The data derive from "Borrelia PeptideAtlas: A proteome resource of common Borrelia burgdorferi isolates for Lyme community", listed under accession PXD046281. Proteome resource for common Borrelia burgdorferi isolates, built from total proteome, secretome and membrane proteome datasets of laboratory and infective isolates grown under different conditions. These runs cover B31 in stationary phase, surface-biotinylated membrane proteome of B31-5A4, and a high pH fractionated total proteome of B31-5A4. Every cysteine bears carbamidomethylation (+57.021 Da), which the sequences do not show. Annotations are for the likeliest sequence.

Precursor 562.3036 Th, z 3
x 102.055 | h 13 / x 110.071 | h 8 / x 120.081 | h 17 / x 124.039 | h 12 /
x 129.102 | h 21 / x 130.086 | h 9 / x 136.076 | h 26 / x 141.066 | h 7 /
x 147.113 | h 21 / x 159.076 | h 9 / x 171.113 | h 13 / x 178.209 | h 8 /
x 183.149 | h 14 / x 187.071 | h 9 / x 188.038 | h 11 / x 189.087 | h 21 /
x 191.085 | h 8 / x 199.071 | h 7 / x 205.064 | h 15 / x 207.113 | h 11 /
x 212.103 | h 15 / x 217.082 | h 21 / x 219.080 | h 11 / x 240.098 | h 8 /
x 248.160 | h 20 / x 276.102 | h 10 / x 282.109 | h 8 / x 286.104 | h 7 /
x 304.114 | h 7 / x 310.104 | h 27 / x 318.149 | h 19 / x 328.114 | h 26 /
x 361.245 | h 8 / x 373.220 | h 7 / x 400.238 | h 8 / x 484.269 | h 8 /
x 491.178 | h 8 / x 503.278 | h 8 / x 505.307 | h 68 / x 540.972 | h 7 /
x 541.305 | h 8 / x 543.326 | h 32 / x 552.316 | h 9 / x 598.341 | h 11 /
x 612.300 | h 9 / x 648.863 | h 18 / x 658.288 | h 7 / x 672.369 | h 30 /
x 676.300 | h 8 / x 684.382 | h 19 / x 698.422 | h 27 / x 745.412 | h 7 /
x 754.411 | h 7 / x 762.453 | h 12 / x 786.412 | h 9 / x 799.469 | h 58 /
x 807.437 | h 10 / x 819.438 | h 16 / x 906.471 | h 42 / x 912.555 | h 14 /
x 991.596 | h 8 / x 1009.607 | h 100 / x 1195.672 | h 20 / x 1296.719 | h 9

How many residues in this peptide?
16 residues in total.

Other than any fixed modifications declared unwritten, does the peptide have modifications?
Yes, specifically oxidation on M3.

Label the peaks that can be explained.
147.113 is y1; 248.160 is y2; 361.245 is y3; 698.422 is y6; 799.469 is y7; 400.238 is y7(2+); 912.555 is y8; 1009.607 is y9; 505.307 is y9(2+); 1195.672 is y11; 598.341 is y11(2+); 1296.719 is y12; 648.863 is y12(2+); 684.382 is y13(2+); 786.412 is y15(2+); 171.113 is b2; 318.149 is b3; 676.300 is b7; 129.102 is y1-H2O; 130.086 is y1-NH3; 991.596 is y9-H2O; 754.411 is y15-CH4SO(2+); 612.300 is b7-CH4SO; 658.288 is b7-H2O; 540.972 is p-CH4SO(3+); 141.066 is int TG-H2O; 159.076 is int TG; 187.071 is int GE; 191.085 is int M(+15.99)A-CO; 205.064 is int GM(+15.99); 219.080 is int M(+15.99)A; 276.102 is int GM(+15.99)A; 102.055 is E immonium; 110.071 is H immonium; 541.305 is p-CH4SO(3+) iso1

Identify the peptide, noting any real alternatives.
LGM(+15.99)ATGEPITHSLLTK
Probability correct: 0.99

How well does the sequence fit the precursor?
Expected m/z 562.3028; deviation +1.4 ppm.